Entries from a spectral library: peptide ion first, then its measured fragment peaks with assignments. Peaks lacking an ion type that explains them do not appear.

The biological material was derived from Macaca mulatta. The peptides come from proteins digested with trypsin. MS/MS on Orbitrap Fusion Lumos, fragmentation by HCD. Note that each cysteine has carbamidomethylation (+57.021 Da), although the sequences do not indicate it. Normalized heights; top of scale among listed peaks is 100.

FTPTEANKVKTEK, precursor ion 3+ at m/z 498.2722
[129.102, 9] [y1-H2O]
[130.086, 2] [y1-NH3]
[147.113, 6] [y1]
[171.113, 7] [int. TP-CO]
[181.098, 3] [int. TP-H2O]
[199.108, 7] [int. TP]
[221.129, 58] [a2]
[231.096, 2] [int. TE]
[249.124, 26] [b2]
[258.145, 2] [y2-H2O]
[276.155, 3] [y2]
[302.688, 1] [y5++]
[310.141, 4] [int. PTE-H2O]
[328.151, 3] [int. PTE]
[377.204, 6] [y3]
[399.188, 3] [int. PTEA]
[415.567, 43] [y11+++]
[449.249, 2] [y12+++]
[459.274, 3] [y8++]
[487.289, 1] [y4-H2O]
[492.269, 2] [p-H2O+++]
[492.603, 3] [p-H2O+++ M+1]
[505.297, 6] [y4]
[513.234, 2] [int. PTEAN]
[514.790, 3] [y9-H2O++]
[515.285, 2] [y9-NH3++]
[523.797, 8] [y9++]
[549.794, 5] [b10-H2O++]
[558.800, 5] [b10++]
[565.314, 3] [y10-H2O++]
[574.320, 19] [y10++]
[604.368, 5] [y5]
[613.841, 10] [y11-H2O++]
[614.339, 12] [y11-NH3++]
[622.846, 100] [y11++]
[641.322, 3] [int. PTEANK]
[664.365, 1] [y12-H2O++]
[673.369, 6] [y12++]
[732.461, 3] [y6]
[846.502, 5] [y7]
[917.541, 7] [y8]
[1029.560, 1] [y9-NH3]
[1046.582, 9] [y9]
[1147.625, 7] [y10]
Estimated probability: 0.99

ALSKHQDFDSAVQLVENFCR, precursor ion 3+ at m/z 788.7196
[157.134, 20] [a2]
[175.120, 8] [y1]
[185.129, 11] [b2]
[228.134, 7] [int. VQ]
[244.165, 6] [a3]
[335.151, 10] [y2]
[341.218, 7] [int. VQL]
[519.306, 9] [b5-H2O]
[521.753, 11] [b9++]
[524.257, 12] [y8-H2O++]
[556.263, 7] [b10-H2O++]
[565.266, 11] [b10++]
[591.781, 11] [b11-H2O++]
[596.262, 29] [y4]
[600.789, 26] [b11++]
[650.320, 18] [b12++]
[714.352, 18] [b13++]
[725.306, 66] [y5]
[824.375, 100] [y6]
[937.459, 87] [y7]
[1042.499, 11] [b9]
[1047.499, 11] [y8-H2O]
[1048.493, 26] [y8-NH3]
[1065.515, 77] [y8]
[1129.520, 11] [b10]
[1164.585, 14] [y9]
[1182.549, 10] [b11-H2O]
[1200.567, 17] [b11]
[1299.631, 26] [b12]
Estimated probability: 0.99

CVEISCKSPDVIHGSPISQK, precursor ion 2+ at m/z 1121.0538
[232.111, 43] [a2]
[260.106, 33] [b2]
[289.132, 19] [int. CK]
[362.202, 25] [y3]
[376.167, 15] [int. SCK]
[389.149, 100] [b3]
[474.236, 13] [a4]
[502.234, 30] [b4]
[572.341, 66] [y5]
[659.372, 17] [y6]
[716.392, 49] [y7]
[853.452, 68] [y8]
[870.439, 16] [y16++]
[926.992, 15] [y17++]
[940.458, 15] [b17++]
[964.421, 61] [b8]
[966.531, 29] [y9]
[982.502, 13] [y18-H2O++]
[1065.606, 21] [y10]
[1112.047, 19] [p-H2O++]
[1112.548, 67] [p-NH3++]
[1277.681, 89] [y12]
[1364.709, 71] [y13]
[1492.813, 27] [y14]
[1525.695, 31] [b13]
[1669.753, 25] [b15]
[1739.855, 32] [y16]
Estimated probability: 0.99

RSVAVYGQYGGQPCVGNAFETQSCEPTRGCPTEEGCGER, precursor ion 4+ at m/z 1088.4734
[175.119, 9] [y1]
[186.089, 5] [int. GQ]
[221.091, 7] [int. YG]
[230.096, 9] [int. PC-CO]
[258.091, 25] [int. PC]
[278.112, 4] [int. YGG]
[343.208, 5] [b3]
[349.150, 10] [int. YGQ]
[357.158, 10] [int. PCV]
[406.174, 6] [int. GQYG]
[414.245, 6] [b4]
[485.321, 6] [a5]
[512.765, 5] [b9++]
[513.316, 37] [b5]
[578.235, 8] [y5]
[599.263, 9] [int. PCVGNA]
[676.379, 28] [b6]
[707.278, 7] [y6]
[733.407, 8] [b7]
[803.343, 10] [y14++]
[861.457, 56] [b8]
[991.396, 11] [y17++]
[1024.518, 17] [b9]
[1029.075, 8] [y27+++]
[1081.541, 14] [b10]
[1105.951, 16] [y19++]
[1106.446, 26] [y19++ M+1]
[1138.559, 22] [b11]
[1170.469, 18] [y20++]
[1238.624, 36] [a12]
[1243.995, 21] [y21++]
[1266.622, 89] [b12]
[1279.517, 18] [y22++]
[1365.053, 44] [y24++]
[1414.595, 13] [y25++]
[1494.605, 5] [y26++]
[1495.100, 12] [y26++ M+1]
[1543.132, 48] [y27++]
[1543.630, 100] [y27++ M+1]
Estimated probability: 0.99

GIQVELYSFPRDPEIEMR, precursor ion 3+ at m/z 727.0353
[175.119, 14] [y1]
[299.172, 47] [b3]
[306.159, 25] [y2]
[645.327, 15] [y10++]
[688.833, 20] [y11++]
[689.331, 26] [y11++ M+1]
[770.365, 30] [y12++]
[770.872, 34] [y12++ M+1]
[771.376, 39] [y12++ M+2]
[774.384, 47] [y6]
[826.915, 41] [y13++]
[891.431, 78] [y14++]
[891.937, 100] [y14++ M+1]
[940.963, 45] [y15++]
[941.467, 78] [y15++ M+1]
[996.489, 20] [y16-NH3++]
[1005.010, 33] [y16++]
Estimated probability: 0.99